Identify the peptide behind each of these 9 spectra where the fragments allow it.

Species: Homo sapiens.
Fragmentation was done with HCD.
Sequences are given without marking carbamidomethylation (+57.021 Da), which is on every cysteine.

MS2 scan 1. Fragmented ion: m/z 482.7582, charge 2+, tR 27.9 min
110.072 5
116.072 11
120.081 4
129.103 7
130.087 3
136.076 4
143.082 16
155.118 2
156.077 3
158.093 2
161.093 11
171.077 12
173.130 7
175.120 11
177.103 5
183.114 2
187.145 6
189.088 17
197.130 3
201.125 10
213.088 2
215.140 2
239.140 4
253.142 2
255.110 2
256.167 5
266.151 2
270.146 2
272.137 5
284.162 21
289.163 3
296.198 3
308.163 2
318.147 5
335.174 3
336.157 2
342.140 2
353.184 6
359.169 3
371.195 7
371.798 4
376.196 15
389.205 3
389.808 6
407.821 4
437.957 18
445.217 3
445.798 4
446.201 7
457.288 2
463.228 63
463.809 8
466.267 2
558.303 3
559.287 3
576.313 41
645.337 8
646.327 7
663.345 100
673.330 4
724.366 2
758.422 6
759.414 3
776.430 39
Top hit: TSLSLSSNR
ID confidence: 0.99
Could also be: none
Error: +3.4 ppm
Backbone bonds with an ion: 7 of 8
Precursor neutral mass: 963.502 Da
Marked peaks: 158.09 is y1-NH3, 161.09 is a2, 171.08 is b2-H2O, 173.13 is internal SL-CO, 175.12 is y1, 183.11 is internal SL-H2O, 189.09 is b2, 201.13 is internal SL, 272.14 is y2-NH3, 284.16 is b3-H2O, 289.16 is y2, 359.17 is y3-NH3, 371.20 is b4-H2O, 376.20 is y3, 389.21 is b4, 445.22 is y4-H2O, 446.20 is y4-NH3, 463.23 is y4, 558.30 is y5-H2O, 559.29 is y5-NH3, 576.31 is y5, 645.34 is y6-H2O, 663.35 is y6, 758.42 is y7-H2O, 776.43 is y7

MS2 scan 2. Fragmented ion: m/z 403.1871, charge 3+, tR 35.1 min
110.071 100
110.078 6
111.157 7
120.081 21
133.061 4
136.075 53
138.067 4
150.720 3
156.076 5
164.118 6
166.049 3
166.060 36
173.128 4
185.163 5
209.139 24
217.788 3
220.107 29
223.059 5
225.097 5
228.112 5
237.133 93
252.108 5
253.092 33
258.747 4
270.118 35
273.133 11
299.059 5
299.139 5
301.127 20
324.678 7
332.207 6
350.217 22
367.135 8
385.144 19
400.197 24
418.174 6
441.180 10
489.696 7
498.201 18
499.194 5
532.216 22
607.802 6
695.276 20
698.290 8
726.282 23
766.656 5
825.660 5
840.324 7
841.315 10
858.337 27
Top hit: IVHYYFDHN
ID confidence: 0.99
Could also be: none
Error: -5.2 ppm
Backbone bonds with an ion: 7 of 8
Precursor neutral mass: 1206.539 Da
Marked peaks: 110.07 is Imm-H, 120.08 is Imm-F, 133.06 is y1, 136.08 is Imm-Y, 185.16 is a2, 209.14 is internal VH-CO, 237.13 is internal VH, 252.11 is y2-H2O, 253.09 is y2-NH3, 270.12 is y2, 273.13 is internal HY-CO, 301.13 is internal HY, 332.21 is b3-H2O, 350.22 is b3, 367.14 is y3-H2O, 385.14 is y3, 400.20 is internal VHY, 498.20 is y7++, 532.22 is y4, 695.28 is y5, 840.32 is y6-H2O, 841.32 is y6-NH3, 858.34 is y6

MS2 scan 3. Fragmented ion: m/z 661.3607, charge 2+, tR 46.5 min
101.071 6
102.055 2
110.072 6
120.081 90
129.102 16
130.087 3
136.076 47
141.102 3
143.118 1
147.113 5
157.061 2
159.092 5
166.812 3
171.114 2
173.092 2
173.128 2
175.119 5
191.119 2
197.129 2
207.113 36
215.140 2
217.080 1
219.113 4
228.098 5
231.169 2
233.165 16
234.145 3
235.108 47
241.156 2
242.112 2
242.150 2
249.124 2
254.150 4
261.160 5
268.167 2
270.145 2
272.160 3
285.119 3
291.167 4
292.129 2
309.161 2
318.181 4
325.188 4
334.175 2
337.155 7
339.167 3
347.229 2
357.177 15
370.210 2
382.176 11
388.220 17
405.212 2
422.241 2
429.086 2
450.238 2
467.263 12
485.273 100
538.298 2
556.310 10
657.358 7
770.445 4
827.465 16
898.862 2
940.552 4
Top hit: YAFLGLTAPPGSK
ID confidence: 0.99
Could also be: none
Error: -0.7 ppm
Backbone bonds with an ion: 11 of 12
Precursor neutral mass: 1320.707 Da
Marked peaks: 120.08 is Imm-F, 129.10 is y1-H2O, 130.09 is y1-NH3, 136.08 is Imm-Y, 143.12 is internal LG-CO, 147.11 is y1, 171.11 is internal LG, 173.09 is internal TA, 191.12 is internal AF-CO, 197.13 is internal LT-H2O, 207.11 is a2, 215.14 is internal LT, 219.11 is internal AF, 233.17 is internal FL-CO, 234.15 is y2, 235.11 is b2, 242.11 is internal PGS, 254.15 is internal GLT-H2O, 261.16 is internal FL, 270.15 is y6-NH3++, 272.16 is internal GLT, 291.17 is y3, 318.18 is internal FLG, 339.17 is internal PPGS, 370.21 is y4-H2O, 382.18 is b3, 388.22 is y4, 467.26 is y5-H2O, 485.27 is y5, 538.30 is y6-H2O, 556.31 is y6, 657.36 is y7, 770.45 is y8, 827.47 is y9, 940.55 is y10

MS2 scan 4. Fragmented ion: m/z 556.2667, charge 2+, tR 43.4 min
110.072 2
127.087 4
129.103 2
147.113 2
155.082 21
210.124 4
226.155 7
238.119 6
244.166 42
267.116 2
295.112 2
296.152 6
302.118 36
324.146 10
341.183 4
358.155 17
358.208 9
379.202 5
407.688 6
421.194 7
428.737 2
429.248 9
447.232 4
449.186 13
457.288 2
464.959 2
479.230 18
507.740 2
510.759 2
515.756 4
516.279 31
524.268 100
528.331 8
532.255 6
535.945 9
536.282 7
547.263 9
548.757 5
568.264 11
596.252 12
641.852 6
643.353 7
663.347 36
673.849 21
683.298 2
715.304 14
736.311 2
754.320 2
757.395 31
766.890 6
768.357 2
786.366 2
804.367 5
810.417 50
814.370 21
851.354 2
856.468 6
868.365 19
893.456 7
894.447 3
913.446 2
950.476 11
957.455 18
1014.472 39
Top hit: PGM(ox)FFSANPK
ID confidence: 0.99
Could also be: none
Error: +1.8 ppm
Backbone bonds with an ion: 9 of 9
Precursor neutral mass: 1110.519 Da
Marked peaks: 127.09 is a2, 129.10 is y1-H2O, 147.11 is y1, 155.08 is b2, 226.16 is y2-H2O, 238.12 is b3-CH4SO, 244.17 is y2, 267.12 is internal M(ox)F-CO, 295.11 is internal M(ox)F, 302.12 is b3, 341.18 is y3-NH3, 358.21 is y3, 421.19 is a4, 429.25 is y4, 447.23 is y8-CH4SO++, 449.19 is b4, 479.23 is y8++, 507.74 is y9++, 516.28 is y5, 524.27 is precursor-CH4SO++, 532.26 is b5-CH4SO, 547.26 is precursor-H2O++, 568.26 is a5, 596.25 is b5, 663.35 is y6, 736.31 is b7-H2O, 754.32 is b7, 804.37 is b8-CH4SO, 810.42 is y7, 868.37 is b8, 893.46 is y8-CH4SO, 950.48 is y9-CH4SO, 957.46 is y8, 1014.47 is y9

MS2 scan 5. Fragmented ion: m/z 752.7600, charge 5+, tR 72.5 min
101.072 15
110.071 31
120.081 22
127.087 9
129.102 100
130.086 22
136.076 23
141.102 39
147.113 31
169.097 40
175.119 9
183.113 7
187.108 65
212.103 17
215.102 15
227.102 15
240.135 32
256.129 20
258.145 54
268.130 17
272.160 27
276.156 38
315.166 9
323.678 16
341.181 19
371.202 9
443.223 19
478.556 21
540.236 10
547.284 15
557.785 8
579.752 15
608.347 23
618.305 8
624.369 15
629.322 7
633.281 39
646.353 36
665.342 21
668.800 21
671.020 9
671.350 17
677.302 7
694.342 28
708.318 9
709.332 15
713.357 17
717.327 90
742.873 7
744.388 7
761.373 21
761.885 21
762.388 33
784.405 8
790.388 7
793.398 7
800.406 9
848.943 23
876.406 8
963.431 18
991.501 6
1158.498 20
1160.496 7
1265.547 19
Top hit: RDVMQNHLLQM(ox)LCLVAMEKPASTNSDDVRDEK
ID confidence: 0.35
Could also be: RDVMQNHLLQMLCLVAM(ox)EKPASTNSDDVRDEK, 0.30; RDVM(ox)QNHLLQMLCLVAMEKPASTNSDDVRDEK, 0.25
These differ only in where the modification sits.
Precursor neutral mass: 3758.764 Da
Marked peaks for the leading candidate: 101.07 is Imm-Q, 110.07 is Imm-H, 129.10 is y1-H2O, 130.09 is y1-NH3, 147.11 is y1, 256.13 is internal PAS, 258.15 is y2-H2O, 276.16 is y2, 315.17 is y5-NH3++, 323.68 is y5++, 371.20 is b3, 478.56 is y13+++, 547.28 is y4, 629.32 is y5-NH3, 633.28 is y11++, 646.35 is y5, 668.80 is y12++, 708.32 is y13-H2O++, 717.33 is y13++, 761.37 is y6, 793.40 is y21+++, 876.41 is y7, 963.43 is y8, 1160.50 is y10-H2O, 1265.55 is y11

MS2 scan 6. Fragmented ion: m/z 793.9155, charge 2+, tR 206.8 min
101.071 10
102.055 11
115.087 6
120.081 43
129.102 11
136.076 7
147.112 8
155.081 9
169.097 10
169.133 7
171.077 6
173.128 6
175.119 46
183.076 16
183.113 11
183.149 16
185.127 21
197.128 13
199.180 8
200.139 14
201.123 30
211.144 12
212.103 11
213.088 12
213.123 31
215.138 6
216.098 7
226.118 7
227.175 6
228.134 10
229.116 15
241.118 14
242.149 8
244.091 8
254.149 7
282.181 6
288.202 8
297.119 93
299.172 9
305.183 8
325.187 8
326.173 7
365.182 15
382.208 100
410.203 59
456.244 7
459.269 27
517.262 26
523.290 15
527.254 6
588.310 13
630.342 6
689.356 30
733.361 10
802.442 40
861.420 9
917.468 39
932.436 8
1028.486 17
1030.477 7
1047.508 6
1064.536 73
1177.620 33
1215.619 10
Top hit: (pyro)-QANIIFDITEGNLR
ID confidence: 0.99
Could also be: none
Error: +4.0 ppm
Backbone bonds with an ion: 11 of 13
Precursor neutral mass: 1585.816 Da
Marked peaks: 101.07 is Imm-Q, 102.06 is Imm-E, 120.08 is Imm-F, 155.08 is a2, 175.12 is y1, 183.08 is b2, 197.13 is internal IT-H2O, 199.18 is internal II-CO, 200.14 is internal NI-CO, 201.12 is internal DI-CO, 215.14 is internal IT, 227.18 is internal II, 228.13 is internal NI, 229.12 is internal DI, 288.20 is y2, 297.12 is b3, 299.17 is internal ANI, 382.21 is a4, 410.20 is b4, 459.27 is y4, 523.29 is b5, 588.31 is y5, 689.36 is y6, 802.44 is y7, 917.47 is y8, 1047.51 is y9-NH3, 1064.54 is y9, 1177.62 is y10

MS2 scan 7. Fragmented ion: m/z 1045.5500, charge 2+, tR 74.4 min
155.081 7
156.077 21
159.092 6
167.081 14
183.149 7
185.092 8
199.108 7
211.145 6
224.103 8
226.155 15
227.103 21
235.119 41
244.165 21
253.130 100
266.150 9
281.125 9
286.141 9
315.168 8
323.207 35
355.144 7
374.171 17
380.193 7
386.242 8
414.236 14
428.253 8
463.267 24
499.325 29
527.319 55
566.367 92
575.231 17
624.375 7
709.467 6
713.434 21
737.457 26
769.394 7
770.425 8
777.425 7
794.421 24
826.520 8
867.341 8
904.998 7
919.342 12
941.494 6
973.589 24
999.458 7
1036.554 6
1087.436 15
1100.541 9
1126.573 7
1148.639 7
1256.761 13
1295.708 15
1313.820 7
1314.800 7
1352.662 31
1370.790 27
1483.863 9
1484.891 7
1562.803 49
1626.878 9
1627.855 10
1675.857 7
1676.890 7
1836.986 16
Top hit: KGEVLPLPEANFPSFPLPH as its M+1 isotope
ID confidence: 0.90
Could also be: none
Backbone bonds with an ion: 11 of 18
Precursor neutral mass: 2089.085 Da (M+1 peak)
Marked peaks: 156.08 is y1, 167.08 is internal PS-H2O, 183.15 is internal LP-CO, 185.09 is internal PS, 199.11 is internal PE-CO, 211.15 is internal LP, 227.10 is internal PE, 235.12 is y2-H2O, 253.13 is y2, 286.14 is internal GEV, 315.17 is b3, 386.24 is a4, 414.24 is b4, 463.27 is y4, 499.33 is a5, 527.32 is b5, 624.38 is b6, 709.47 is a7, 737.46 is b7, 794.42 is y7, 941.49 is y8, 1036.55 is precursor-NH3++, 1126.57 is y10, 1148.64 is b11, 1295.71 is b12, 1352.66 is y12, 1562.80 is y14, 1626.88 is b15, 1836.99 is b17

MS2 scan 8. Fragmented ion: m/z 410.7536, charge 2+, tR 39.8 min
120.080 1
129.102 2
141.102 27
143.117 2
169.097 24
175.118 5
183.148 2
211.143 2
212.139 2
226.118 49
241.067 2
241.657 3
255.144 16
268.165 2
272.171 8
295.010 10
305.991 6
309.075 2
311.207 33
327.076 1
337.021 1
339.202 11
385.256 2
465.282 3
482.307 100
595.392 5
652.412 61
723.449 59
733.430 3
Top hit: PAGLPLPR
ID confidence: 0.99
Could also be: none
Error: -4.9 ppm
Backbone bonds with an ion: 7 of 7
Precursor neutral mass: 819.493 Da
Marked peaks: 141.10 is a2, 169.10 is b2, 175.12 is y1, 183.15 is internal LP-CO, 211.14 is internal LP, 226.12 is b3, 241.66 is y4++, 255.14 is y2-NH3, 268.17 is internal GLP, 272.17 is y2, 311.21 is a4, 339.20 is b4, 385.26 is y3, 465.28 is y4-NH3, 482.31 is y4, 595.39 is y5, 652.41 is y6, 723.45 is y7

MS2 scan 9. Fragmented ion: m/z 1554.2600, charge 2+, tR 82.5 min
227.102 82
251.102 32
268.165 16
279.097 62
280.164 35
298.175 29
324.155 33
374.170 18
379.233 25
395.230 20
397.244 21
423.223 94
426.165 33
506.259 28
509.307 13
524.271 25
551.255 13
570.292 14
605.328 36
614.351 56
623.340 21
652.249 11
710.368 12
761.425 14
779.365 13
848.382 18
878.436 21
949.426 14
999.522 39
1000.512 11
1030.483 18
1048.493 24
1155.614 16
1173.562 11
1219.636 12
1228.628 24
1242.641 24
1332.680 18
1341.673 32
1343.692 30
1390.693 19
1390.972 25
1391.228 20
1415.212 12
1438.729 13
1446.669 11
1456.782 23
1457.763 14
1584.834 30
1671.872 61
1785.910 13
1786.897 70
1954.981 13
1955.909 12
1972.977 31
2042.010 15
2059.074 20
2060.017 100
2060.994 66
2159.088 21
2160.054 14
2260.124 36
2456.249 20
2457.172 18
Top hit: DYFPEPVTVSWN(deam)SGALTSGVHTFPAVLQS
ID confidence: 0.99
Could also be: none
Error: +4.2 ppm
Backbone bonds with an ion: 17 of 28
Precursor neutral mass: 3106.505 Da
Marked peaks: 227.10 is internal PE, 251.10 is a2, 268.17 is internal PAV, 279.10 is b2, 280.16 is internal PVT-H2O, 298.18 is internal PVT, 324.16 is internal PEP, 374.17 is internal FPE, 397.24 is internal PVTV, 423.22 is internal PEPV, 426.17 is b3, 509.31 is internal PAVLQ, 524.27 is internal PEPVT, 614.35 is y6, 623.34 is internal PEPVTV, 761.43 is y7, 848.38 is b7, 949.43 is b8, 999.52 is y9, 1030.48 is b9-H2O, 1048.49 is b9, 1155.61 is y11, 1219.64 is y24-H2O++, 1228.63 is y24++, 1242.64 is y12, 1332.68 is y26-H2O++, 1341.67 is y26++, 1343.69 is y13, 1415.21 is y27++, 1456.78 is y14, 1584.83 is y16, 1671.87 is y17, 1786.90 is y18, 1954.98 is y19-H2O, 1972.98 is y19, 2042.01 is y20-H2O, 2060.02 is y20, 2159.09 is y21, 2260.12 is y22, 2456.25 is y24